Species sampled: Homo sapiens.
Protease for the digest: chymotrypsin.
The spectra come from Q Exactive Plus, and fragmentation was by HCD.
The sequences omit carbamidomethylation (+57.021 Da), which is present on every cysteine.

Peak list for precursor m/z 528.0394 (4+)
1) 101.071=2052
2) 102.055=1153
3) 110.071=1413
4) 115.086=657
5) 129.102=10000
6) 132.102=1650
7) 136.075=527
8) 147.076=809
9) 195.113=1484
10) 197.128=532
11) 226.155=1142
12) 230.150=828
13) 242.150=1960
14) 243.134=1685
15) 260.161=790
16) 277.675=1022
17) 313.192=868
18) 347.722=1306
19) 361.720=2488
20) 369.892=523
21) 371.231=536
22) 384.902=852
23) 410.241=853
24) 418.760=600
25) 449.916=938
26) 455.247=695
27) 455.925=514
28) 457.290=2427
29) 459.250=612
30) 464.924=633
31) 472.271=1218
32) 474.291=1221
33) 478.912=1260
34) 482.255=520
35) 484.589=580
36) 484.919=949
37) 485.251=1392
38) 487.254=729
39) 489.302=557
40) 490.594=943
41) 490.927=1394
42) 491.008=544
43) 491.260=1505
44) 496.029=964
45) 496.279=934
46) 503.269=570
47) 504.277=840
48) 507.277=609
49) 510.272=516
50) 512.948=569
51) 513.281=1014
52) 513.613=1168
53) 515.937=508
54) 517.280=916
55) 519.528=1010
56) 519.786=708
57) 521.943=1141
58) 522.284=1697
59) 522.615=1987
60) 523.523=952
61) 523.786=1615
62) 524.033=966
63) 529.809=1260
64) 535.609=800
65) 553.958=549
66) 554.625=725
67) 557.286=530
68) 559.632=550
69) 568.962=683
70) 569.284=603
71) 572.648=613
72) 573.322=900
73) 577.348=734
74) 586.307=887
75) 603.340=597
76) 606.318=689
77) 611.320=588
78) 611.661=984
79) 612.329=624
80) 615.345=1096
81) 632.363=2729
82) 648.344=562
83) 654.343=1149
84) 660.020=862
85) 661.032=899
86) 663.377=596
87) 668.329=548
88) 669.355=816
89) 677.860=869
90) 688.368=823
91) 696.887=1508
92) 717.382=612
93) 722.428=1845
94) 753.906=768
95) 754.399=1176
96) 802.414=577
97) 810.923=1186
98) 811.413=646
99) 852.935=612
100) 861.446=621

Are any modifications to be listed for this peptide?
No, there is none to report.

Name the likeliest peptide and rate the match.
1. ATRKPPAPKSTQENNTKQL (confidence 99%)

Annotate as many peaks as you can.
| m/z | ion |
|---|---|
| 101.07 | imm Q |
| 102.06 | imm E |
| 132.10 | y1 |
| 242.15 | y2-H2O |
| 243.13 | y2-NH3 |
| 260.16 | y2 |
| 277.68 | b5++ |
| 361.72 | b7++ |
| 371.23 | y3-NH3 |
| 410.24 | b8++ |
| 457.29 | b4 |
| 464.92 | b13+++ |
| 472.27 | y4-NH3 |
| 474.29 | b9++ |
| 489.30 | y4 |
| 523.79 | p-NH3++++ |
| 524.03 | p-NH3++++ iso1 |
| 603.34 | y5 |
| 632.36 | b12++ |
| 660.02 | b18+++ |
| 688.37 | b13-NH3++ |
| 696.89 | b13++ |
| 717.38 | y6 |
| 722.43 | b7 |
| 753.91 | b14++ |
| 802.41 | b15-NH3++ |
| 810.92 | b15++ |
| 852.94 | b16-NH3++ |
| 861.45 | b16++ |

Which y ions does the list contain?
y1, y2, y4, y5 and y6.

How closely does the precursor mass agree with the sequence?
The deviation from the calculated m/z of 528.0407 is -2.5 ppm.